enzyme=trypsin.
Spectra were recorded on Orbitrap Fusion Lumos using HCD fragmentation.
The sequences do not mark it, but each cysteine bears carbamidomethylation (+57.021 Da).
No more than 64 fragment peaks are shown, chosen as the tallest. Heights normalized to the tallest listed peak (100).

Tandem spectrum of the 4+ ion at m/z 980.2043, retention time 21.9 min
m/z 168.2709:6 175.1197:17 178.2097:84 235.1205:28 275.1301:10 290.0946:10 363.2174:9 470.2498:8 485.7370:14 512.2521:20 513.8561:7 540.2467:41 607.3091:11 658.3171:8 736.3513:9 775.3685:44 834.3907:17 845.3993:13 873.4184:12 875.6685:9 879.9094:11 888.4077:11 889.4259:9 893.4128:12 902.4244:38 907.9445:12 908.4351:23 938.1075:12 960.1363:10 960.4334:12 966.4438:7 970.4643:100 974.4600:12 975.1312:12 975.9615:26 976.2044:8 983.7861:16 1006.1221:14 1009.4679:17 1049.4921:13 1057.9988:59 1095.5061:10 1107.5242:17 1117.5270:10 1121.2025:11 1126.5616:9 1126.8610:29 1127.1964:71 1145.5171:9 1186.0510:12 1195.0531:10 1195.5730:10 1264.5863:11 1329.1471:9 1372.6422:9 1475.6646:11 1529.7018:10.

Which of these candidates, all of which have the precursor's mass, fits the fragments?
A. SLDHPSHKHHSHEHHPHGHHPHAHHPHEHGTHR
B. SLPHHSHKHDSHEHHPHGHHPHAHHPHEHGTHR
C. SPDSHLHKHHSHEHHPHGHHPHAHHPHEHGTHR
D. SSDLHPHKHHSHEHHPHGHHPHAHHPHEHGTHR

Best fit: D

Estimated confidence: secure, 99%
Peak assignments:
mz,ion
175.12,y1
235.12,int HP
290.09,b3
363.22,int PHK
470.25,y4
485.74,y8(2+)
512.25,a5
540.25,b5
607.31,y5
658.32,y11(2+)
736.35,y6
775.37,y13(2+)
873.42,y7
893.41,b15-H2O(2+)
902.42,b15(2+)
960.43,y24(3+)
970.46,y8
975.96,precursor-NH3(4+)
976.20,precursor-NH3(4+) 13C
1006.12,y25(3+)
1009.47,y17(2+)
1049.49,y18-NH3(2+)
1058.00,y18(2+)
1107.52,y9
1117.53,y19-H2O(2+)
1126.86,y28(3+)
1127.20,y28(3+) 13C
1186.05,y20-H2O(2+)
1195.05,y20(2+)
1529.70,b13